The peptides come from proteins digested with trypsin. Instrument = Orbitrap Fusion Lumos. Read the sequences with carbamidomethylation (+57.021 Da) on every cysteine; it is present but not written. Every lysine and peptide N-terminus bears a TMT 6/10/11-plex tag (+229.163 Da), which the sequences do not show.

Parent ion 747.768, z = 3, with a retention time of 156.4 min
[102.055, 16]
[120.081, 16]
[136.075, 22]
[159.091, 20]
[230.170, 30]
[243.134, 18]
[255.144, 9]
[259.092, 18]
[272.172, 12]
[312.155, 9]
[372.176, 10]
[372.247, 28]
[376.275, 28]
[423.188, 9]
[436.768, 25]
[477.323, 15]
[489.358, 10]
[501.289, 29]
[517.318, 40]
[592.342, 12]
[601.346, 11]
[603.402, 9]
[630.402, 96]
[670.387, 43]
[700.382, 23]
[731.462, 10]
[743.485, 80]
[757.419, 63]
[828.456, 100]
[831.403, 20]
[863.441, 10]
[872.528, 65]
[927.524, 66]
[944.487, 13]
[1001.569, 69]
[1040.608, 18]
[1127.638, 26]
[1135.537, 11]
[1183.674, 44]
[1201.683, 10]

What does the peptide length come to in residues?
Peptide length = 19 residues.

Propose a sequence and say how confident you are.
- SSIIIEELSLVASPTLSPR (0.99)

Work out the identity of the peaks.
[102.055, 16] Imm-E
[120.081, 16] ?
[136.075, 22] ?
[159.091, 20] ?
[230.170, 30] cleaved tag
[243.134, 18] internal-IE
[255.144, 9] y2-17
[259.092, 18] internal-EE
[272.172, 12] y2
[312.155, 9] ?
[372.176, 10] internal-IEE
[372.247, 28] ?
[376.275, 28] ?
[423.188, 9] ?
[436.768, 25] ?
[477.323, 15] ?
[489.358, 10] ?
[501.289, 29] ?
[517.318, 40] b3
[592.342, 12] ?
[601.346, 11] ?
[603.402, 9] ?
[630.402, 96] b4
[670.387, 43] y6
[700.382, 23] ?
[731.462, 10] ?
[743.485, 80] b5
[757.419, 63] y7
[828.456, 100] y8
[831.403, 20] ?
[863.441, 10] ?
[872.528, 65] b6
[927.524, 66] y9
[944.487, 13] ?
[1001.569, 69] b7
[1040.608, 18] y10
[1127.638, 26] y11
[1135.537, 11] ?
[1183.674, 44] b9-18
[1201.683, 10] b9

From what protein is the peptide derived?
protein kinase C (PKN2, A0ABI7YXM7), residues 289 to 307.

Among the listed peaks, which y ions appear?
y2, y6, y7, y8, y9, y10 and y11.

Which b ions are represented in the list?
b3, b4, b5, b6, b7 and b9.

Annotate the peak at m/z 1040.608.
m/z 1040.608 represents y10, namely the last 10 residues (LVASPTLSPR), charge 1+.